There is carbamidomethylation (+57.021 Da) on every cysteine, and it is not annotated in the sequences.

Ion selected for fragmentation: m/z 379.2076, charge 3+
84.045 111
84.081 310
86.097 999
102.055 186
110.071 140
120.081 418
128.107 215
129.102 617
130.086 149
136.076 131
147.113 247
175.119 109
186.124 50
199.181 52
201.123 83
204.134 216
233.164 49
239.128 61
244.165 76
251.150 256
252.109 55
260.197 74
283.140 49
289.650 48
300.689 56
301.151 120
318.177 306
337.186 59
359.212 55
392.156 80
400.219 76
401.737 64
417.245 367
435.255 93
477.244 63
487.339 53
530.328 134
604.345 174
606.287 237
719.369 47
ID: LHEPEIVNGK, 99%
Modified residues: none
Formula: C50H82N14O16
Mass error: -2.1 ppm
Matched intensity: 70%
Backbone bonds with an ion: 7 of 9
Protein match: Uncharacterized protein (A0A7M7QMN3)
Taxon: Nasonia vitripennis
Measured neutral mass: 1134.601 Da
Stretches of unproven order: L1-H2, E3-P4
Identified fragments: {"86.10": "Imm-L/I", "129.10": "y1-H2O+", "417.25": "y4+", "84.08": "Imm-K-NH3", "318.18": "y3+", "251.15": "b2+", "147.11": "y1+", "606.29": "b5+", "204.13": "y2+", "102.06": "Imm-E", "130.09": "y1-NH3+", "110.07": "Imm-H", "530.33": "y5+", "301.15": "y3-NH3+", "84.05": "Imm-E-H2O", "400.22": "y4-NH3+", "477.24": "b4+", "239.13": "b4++", "186.12": "y2-H2O+", "719.37": "b6+"}

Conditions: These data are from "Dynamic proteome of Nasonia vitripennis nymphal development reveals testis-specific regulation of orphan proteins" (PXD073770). The sample was prepared from Nasonia vitripennis. Proteolytic enzyme: trypsin. MS used: Q Exactive HF.